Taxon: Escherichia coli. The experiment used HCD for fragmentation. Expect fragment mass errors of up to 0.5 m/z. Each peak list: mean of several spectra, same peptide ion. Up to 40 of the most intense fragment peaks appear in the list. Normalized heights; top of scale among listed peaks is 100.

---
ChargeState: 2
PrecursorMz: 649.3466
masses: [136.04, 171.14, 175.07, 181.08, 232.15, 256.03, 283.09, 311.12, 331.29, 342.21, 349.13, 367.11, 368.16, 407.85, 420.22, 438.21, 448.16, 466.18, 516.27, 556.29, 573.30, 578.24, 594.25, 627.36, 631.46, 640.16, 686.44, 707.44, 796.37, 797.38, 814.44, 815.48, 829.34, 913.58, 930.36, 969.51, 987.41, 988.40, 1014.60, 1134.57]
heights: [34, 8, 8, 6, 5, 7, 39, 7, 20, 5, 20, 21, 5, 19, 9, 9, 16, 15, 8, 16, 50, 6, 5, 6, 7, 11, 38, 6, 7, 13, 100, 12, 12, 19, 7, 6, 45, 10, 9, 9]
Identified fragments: 175.07 -> y1+ +R; 232.15 -> y2+ +G; 516.27 -> y5+ +GNI; 573.30 -> y6+ +G; 686.44 -> y7+ +I; 814.44 -> y8+ +Q; 407.85 -> y8++; 913.58 -> y9+ +V; 1014.60 -> y10+ +T; 796.37 -> y8-H2O+; 797.38 -> y8-NH3+; 367.11 -> b4-H2O+; 466.18 -> b5-H2O+; 594.25 -> b6-H2O+; 707.44 -> b7-H2O+; 256.03 -> a3+; 556.29 -> y6-NH3+ or y11++; 640.16 -> p-H2O++; 815.48 -> y8+ iso1
Proposed peptide: EGPTVQIGGNIGR
Estimated confidence: high, 99%
Chemical formula: C54H92N18O19
Bond coverage: 8 of 12
From protein: H(+)/Cl(-) exchange transporter ClcA (clcA, P37019)
Position in protein: 148-160
Organism: Escherichia coli